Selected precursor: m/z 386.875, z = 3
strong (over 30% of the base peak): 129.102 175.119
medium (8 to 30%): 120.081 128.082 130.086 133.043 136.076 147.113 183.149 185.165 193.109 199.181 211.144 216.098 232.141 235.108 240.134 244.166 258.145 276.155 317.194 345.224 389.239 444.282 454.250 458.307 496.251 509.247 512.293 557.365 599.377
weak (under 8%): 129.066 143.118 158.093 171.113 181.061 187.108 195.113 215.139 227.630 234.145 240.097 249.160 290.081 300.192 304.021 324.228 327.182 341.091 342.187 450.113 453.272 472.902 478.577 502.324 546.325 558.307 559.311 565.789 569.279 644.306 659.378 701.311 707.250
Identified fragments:
b2-H2O(2+): 120.081
y1-NH3: 158.093
y1: 175.119
y2: 232.141
b2-NH3: 240.134
y3: 345.224
y4: 458.307
b6: 701.311
Proposed peptide: KQADEELLGR (high)
PTMs: none | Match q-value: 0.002 | Protein: Protein PAT1 homolog 2 (PATL2, C9JE40) | Residues: 228-237 | Protein's organism: Homo sapiens | Stretches of unproven order: K1-E6

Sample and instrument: The biological source of the sample is Homo sapiens. Sample details: material: oocyte (single cell); time: germinal vesicle stage; treatment: none (immature). Protease: trypsin. MS instrument: Q Exactive HF | fragmentation: HCD.